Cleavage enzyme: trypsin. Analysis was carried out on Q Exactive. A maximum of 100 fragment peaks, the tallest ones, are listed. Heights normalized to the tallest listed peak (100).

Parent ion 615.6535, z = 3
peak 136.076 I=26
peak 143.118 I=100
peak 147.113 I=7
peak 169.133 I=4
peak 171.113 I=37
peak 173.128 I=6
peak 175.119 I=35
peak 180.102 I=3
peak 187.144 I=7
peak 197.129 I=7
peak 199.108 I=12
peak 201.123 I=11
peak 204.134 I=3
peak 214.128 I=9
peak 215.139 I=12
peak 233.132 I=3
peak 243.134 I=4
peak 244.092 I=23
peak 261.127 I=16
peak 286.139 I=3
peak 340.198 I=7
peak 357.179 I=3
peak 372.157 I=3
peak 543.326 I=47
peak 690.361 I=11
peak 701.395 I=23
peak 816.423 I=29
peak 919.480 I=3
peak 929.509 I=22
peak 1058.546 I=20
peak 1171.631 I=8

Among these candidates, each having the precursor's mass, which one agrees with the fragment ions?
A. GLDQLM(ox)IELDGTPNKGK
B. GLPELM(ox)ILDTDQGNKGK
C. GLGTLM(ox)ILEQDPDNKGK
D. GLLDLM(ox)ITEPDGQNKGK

A, that is, GLDQLM(ox)IELDGTPNKGK. Match counts for b and y ions: 10 for A, 3 for B, 3 for C and 3 for D.

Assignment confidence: 0.99
Fragment ions: y1 = 147.113, y2 = 204.134, y5 = 543.326, y7 = 701.395, y8 = 816.423, y9 = 929.509, y10 = 1058.546, y11 = 1171.631, b2 = 171.113, b3 = 286.139, a2 = 143.118, internal TP = 199.108, internal IE-28 = 215.139, internal LM(ox)-28 = 233.132, internal IE = 243.134, internal DQ = 244.092, internal LM(ox) = 261.127, internal PNK = 340.198, internal LDQ = 357.179